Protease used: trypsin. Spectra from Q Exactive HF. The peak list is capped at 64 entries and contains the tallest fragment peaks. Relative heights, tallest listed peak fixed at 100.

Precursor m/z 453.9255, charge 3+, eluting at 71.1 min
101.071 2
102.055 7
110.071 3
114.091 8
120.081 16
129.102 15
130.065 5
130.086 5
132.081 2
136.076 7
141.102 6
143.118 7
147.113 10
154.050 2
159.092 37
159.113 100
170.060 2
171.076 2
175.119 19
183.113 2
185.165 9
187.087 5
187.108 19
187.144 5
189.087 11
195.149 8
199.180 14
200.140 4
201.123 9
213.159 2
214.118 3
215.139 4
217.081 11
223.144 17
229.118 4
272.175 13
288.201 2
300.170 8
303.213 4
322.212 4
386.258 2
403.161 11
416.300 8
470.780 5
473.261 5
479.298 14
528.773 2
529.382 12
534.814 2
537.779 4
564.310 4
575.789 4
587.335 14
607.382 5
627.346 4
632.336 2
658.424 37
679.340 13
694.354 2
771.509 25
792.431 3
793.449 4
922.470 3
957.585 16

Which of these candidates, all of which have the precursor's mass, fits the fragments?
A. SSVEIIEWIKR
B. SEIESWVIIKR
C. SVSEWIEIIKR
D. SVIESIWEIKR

Final answer: C, SVSEWIEIIKR. The b and y ion matches total 5 for A, 5 for B, 11 for C and 5 for D.

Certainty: 99%
Peak labels:
immonium E: 102.055
immonium W: 159.092
a2: 159.113
y1: 175.119
b2: 187.108
int. SE-CO: 189.087
y3-NH3++: 200.140
int. SE: 217.081
int. WI-CO: 272.175
int. WI: 300.170
y2: 303.213
y6++: 386.258
int. SEW: 403.161
y3: 416.300
y7-NH3++: 470.780
y7++: 479.298
y4: 529.382
y8-H2O++: 534.814
y9++: 587.335
y5: 658.424
y6: 771.509
y7: 957.585